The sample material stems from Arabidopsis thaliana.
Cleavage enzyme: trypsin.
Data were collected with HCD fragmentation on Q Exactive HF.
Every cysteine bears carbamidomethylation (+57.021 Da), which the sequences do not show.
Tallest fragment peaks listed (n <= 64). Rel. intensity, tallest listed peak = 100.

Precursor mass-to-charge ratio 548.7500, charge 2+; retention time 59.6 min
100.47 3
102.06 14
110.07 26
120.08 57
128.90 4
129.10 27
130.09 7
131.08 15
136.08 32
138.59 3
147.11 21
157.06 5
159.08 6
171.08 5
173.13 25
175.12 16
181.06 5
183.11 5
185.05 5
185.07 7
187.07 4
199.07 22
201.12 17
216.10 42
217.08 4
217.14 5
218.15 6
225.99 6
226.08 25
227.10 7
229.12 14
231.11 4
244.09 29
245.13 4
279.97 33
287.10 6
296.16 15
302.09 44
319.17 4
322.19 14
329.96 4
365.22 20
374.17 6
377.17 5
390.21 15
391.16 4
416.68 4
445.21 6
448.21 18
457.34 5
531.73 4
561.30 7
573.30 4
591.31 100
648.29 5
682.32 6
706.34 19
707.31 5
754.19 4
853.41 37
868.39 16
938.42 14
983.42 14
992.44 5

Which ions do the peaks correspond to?
147.11 y1; 218.15 y2; 365.22 y3; 591.31 y5; 296.16 y5²⁺; 706.34 y6; 853.41 y7; 244.09 b2; 391.16 b3; 129.10 y1-H2O; 130.09 y1-NH3; 201.12 y2-NH3; 573.30 y5-H2O; 226.08 b2-H2O; 216.10 a2; 227.10 PE internal; 374.17 PEF internal; 445.21 PEFA internal; 102.06 imm(E); 120.08 imm(F)

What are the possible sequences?
NEFDPEFAK
Confidence: high